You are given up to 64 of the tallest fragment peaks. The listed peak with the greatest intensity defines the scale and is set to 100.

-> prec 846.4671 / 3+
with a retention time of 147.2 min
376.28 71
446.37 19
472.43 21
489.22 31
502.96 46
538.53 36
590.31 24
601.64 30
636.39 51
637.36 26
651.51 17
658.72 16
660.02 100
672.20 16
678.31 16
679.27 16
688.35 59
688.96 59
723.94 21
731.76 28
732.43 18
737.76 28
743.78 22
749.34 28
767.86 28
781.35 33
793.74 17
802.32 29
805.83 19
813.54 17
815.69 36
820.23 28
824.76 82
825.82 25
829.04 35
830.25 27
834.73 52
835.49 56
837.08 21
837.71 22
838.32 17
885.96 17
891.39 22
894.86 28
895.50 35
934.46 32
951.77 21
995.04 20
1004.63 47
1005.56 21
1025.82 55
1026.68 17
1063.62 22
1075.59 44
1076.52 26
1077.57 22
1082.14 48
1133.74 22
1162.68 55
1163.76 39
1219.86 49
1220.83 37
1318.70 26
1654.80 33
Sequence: [TMT6plex]-FVNPFGLASGPGTENAIM[Oxidation]IK[TMT6plex] 0.99
Calculated mass: 2536.3765 Da
Matched intensity: 46%
Organism: Paratrimastix pyriformis
Order not shown by the fragments: F1-N3, P4-G6, P11-T13, N15-A16
Marked peaks:
376.28 71 (y1)
446.37 19 (b6 2+)
472.43 21 (y2-NH3)
489.22 31 (y2)
502.96 46 (b7 2+)
538.53 36 (?)
590.31 24 (b3)
601.64 30 (?)
636.39 51 (y3)
637.36 26 (y3 13C)
651.51 17 (?)
658.72 16 (?)
660.02 100 (y10 2+)
672.20 16 (?)
678.31 16 (?)
679.27 16 (?)
688.35 59 (y11 2+)
688.96 59 (?)
723.94 21 (?)
731.76 28 (y12 2+)
732.43 18 (?)
737.76 28 (b13 2+)
743.78 22 (?)
749.34 28 (?)
767.86 28 (y13 2+)
781.35 33 (?)
793.74 17 (?)
802.32 29 (b14 2+)
805.83 19 (?)
813.54 17 (?)
815.69 36 (?)
820.23 28 (?)
824.76 82 (?)
825.82 25 (?)
829.04 35 (?)
830.25 27 (?)
834.73 52 (?)
835.49 56 (?)
837.08 21 (?)
837.71 22 (?)
838.32 17 (?)
885.96 17 (b16-H2O 2+)
891.39 22 (b6)
894.86 28 (b16 2+)
895.50 35 (?)
934.46 32 (y6)
951.77 21 (b17 2+)
995.04 20 (?)
1004.63 47 (b7)
1005.56 21 (b7 13C)
1025.82 55 (?)
1026.68 17 (?)
1063.62 22 (y7)
1075.59 44 (b8)
1076.52 26 (b8 13C)
1077.57 22 (?)
1082.14 48 (?)
1133.74 22 (?)
1162.68 55 (b9)
1163.76 39 (b9 13C)
1219.86 49 (?)
1220.83 37 (?)
1318.70 26 (y10)
1654.80 33 (?)

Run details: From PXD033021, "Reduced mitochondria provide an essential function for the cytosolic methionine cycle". The sample originates from Paratrimastix pyriformis. Sample conditions: material: cells; tmt channels: differential centrifugation subcellular fractions (LOPIT). Cleaved with trypsin. Acquisition: CID on Orbitrap Fusion. Expect fragment mass errors of up to 0.5 m/z.